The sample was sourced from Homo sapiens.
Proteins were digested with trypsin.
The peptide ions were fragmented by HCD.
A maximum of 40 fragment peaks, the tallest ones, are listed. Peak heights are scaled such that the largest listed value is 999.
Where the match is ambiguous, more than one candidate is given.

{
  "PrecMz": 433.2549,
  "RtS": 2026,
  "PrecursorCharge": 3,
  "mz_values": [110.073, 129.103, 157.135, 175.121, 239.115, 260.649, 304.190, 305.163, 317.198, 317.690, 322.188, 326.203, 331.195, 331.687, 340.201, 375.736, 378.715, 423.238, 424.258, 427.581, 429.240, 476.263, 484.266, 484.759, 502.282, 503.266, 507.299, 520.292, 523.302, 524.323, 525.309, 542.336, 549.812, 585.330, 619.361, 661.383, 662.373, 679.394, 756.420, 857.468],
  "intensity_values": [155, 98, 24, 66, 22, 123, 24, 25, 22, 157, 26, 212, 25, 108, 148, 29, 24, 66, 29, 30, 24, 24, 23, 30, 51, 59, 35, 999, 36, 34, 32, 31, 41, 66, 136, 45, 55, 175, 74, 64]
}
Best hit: KALQTHVPTFR
Est. probability: 99%
Monoisotopic mass: 1296.7303 Da
Precursor error: +9.7 ppm
Share of listed intensity explained: 81%
Protein: Radial spoke head 14 homolog (RSPH14, Q9UHP6)
Location: 307-317
Taxon: Homo sapiens
Observed mass: 1296.743 Da
What each peak is: {"175.12": "y1", "322.19": "y2", "423.24": "y3", "520.29": "y4", "260.65": "y4 2+", "619.36": "y5", "756.42": "y6", "378.72": "y6 2+", "857.47": "y7", "429.24": "y7 2+", "549.81": "y9 2+", "585.33": "y10 2+", "542.34": "b5", "679.39": "b6", "340.20": "b6 2+", "305.16": "y2-NH3", "502.28": "y4-H2O", "503.27": "y4-NH3", "484.27": "y8-H2O 2+", "484.76": "y8-NH3 2+", "424.26": "b4-NH3", "524.32": "b5-H2O", "525.31": "b5-NH3", "661.38": "b6-H2O", "662.37": "b6-NH3", "331.20": "b6-H2O 2+", "331.69": "b6-NH3 2+", "427.58": "precursor-NH3 3+", "239.12": "int. TH", "110.07": "Imm-H"}